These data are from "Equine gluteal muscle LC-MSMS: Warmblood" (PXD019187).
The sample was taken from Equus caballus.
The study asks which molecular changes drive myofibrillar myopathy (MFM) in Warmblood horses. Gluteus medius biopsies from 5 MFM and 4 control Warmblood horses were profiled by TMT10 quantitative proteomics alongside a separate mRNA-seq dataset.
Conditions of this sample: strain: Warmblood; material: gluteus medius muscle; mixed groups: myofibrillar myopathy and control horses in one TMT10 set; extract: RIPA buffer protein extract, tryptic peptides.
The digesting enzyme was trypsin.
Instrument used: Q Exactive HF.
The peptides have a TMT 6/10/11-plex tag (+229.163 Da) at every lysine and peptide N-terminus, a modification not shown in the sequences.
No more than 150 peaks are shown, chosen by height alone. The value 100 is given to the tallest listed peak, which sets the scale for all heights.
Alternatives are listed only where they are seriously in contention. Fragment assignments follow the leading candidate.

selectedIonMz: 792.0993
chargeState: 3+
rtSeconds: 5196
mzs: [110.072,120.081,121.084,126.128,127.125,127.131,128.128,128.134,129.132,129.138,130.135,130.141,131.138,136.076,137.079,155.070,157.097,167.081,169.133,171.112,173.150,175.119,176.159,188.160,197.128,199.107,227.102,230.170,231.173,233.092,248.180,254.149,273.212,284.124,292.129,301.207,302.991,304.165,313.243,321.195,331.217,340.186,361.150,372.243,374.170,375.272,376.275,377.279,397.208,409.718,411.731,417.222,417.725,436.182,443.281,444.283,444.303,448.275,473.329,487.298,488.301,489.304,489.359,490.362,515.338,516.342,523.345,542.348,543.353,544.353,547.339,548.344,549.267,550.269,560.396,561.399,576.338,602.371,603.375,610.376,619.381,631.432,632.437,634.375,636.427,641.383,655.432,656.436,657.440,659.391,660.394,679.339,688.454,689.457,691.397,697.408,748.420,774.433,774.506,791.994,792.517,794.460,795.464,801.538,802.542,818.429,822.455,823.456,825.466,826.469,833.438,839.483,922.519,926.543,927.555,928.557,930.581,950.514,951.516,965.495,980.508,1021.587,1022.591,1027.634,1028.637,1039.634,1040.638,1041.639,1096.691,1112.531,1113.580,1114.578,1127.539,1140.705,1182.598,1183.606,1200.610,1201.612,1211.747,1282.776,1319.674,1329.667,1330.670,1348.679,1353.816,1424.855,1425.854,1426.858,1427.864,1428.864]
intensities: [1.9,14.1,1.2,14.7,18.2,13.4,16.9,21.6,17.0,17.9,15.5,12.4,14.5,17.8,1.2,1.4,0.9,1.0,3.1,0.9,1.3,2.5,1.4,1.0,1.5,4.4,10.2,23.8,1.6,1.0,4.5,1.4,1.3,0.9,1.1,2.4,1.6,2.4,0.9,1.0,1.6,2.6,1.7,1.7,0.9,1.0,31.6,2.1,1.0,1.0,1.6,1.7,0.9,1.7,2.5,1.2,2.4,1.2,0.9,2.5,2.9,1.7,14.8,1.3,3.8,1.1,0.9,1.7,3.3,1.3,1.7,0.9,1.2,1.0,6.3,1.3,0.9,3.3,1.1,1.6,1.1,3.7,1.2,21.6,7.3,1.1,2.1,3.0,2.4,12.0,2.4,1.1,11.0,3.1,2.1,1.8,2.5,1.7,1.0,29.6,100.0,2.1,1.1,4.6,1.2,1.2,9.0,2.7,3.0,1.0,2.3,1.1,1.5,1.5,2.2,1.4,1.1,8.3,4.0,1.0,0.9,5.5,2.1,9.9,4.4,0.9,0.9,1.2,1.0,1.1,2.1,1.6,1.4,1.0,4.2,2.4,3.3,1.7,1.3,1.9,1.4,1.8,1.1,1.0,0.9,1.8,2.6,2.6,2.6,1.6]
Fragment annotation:
- 376.275: y1 +K
- 489.359: y2 +L
- 560.396: y3 +A
- 631.432: y4 +A
- 688.454: y5 +G
- 801.538: y6 +L
- 930.581: y7 +E
- 1027.634: y8 +P
- 331.217: b1 +T
- 444.303: b2 +L
- 515.338: b3 +A
- 602.371: b4 +S
- 659.391: b5 +G
- 822.455: b6 +Y
- 950.514: b7 +Q
- 1113.580: b8 +Y
- 1200.610: b9 +S
- 641.383: b5-H2O
- 1182.598: b9-H2O
- 1329.667: b10-H2O
- 794.460: a6
- 922.519: a7
- 171.112: LG internal
- 199.107: PE-CO internal
- 227.102: PE internal
- 292.129: YQ internal
- 340.186: PEL internal
- 374.170: FPE internal
- 397.208: PELG internal
- 436.182: SGYQ internal
- 120.081: immonium F
- 136.076: immonium Y
- 230.170: cleaved tag
- 126.128: reporter ion
- 127.125: reporter ion
- 127.131: reporter ion
- 128.128: reporter ion
- 128.134: reporter ion
- 129.132: reporter ion
- 129.138: reporter ion
- 130.135: reporter ion
- 130.141: reporter ion
- 131.138: reporter ion
- 121.084: immonium F M+1
- 137.079: immonium Y M+1
- 231.173: cleaved tag M+1
- 377.279: y1 M+1
- 490.362: y2 M+1
- 516.342: b3 M+1
- 561.399: y3 M+1
- 603.375: b4 M+1
- 632.437: y4 M+1
- 660.394: b5 M+1
- 689.457: y5 M+1
- 795.464: a6 M+1
- 802.542: y6 M+1
- 823.456: b6 M+1
- 951.516: b7 M+1
- 1028.637: y8 M+1
- 1114.578: b8 M+1
- 1183.606: b9-H2O M+1
- 1201.612: b9 M+1
- 1330.670: b10-H2O M+1
Putative peptide: TLASGYQYSFPELGAALK (prob. 99%)
Monoisotopic mass: 2373.2986 Da
Precursor error: -9.5 ppm
Matched intensity: 59%
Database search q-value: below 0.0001
Protein match: Short chain dehydrogenase/reductase family 39U member 1 (SDR39U1, A0A9L0S8Y2)